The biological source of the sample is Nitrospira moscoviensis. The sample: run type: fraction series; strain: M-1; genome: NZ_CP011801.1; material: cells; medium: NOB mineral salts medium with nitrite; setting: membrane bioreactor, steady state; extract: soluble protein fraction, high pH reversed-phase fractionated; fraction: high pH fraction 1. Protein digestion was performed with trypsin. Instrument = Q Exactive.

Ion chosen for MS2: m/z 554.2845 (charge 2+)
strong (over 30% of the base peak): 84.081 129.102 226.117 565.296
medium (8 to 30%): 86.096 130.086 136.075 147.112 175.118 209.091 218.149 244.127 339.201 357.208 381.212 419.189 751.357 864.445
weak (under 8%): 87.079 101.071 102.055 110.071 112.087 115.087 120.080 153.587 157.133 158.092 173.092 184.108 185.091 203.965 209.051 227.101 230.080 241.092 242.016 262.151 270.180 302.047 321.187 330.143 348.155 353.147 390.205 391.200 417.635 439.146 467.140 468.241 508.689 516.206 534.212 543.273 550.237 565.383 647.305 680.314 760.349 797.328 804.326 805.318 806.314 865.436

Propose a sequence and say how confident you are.
DKLADPSYAK (very high, 99%)

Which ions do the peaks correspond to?
immonium K-NH3 84.081
immonium L/I 86.096
y1-H2O+ 129.102
y1-NH3+ 130.086
immonium Y 136.075
y1+ 147.112
int PS 185.091
y2+ 218.149
b2-H2O+ 226.117
b2-NH3+ 227.101
b2+ 244.127
int PSY-H2O 330.143
b3-H2O+ 339.201
int PSY 348.155
b3+ 357.208
y3+ 381.212
int PSYA 419.189
y4+ 468.241
b5+ 543.273
y5+ 565.296
y6+ 680.314
y7+ 751.357
y8+ 864.445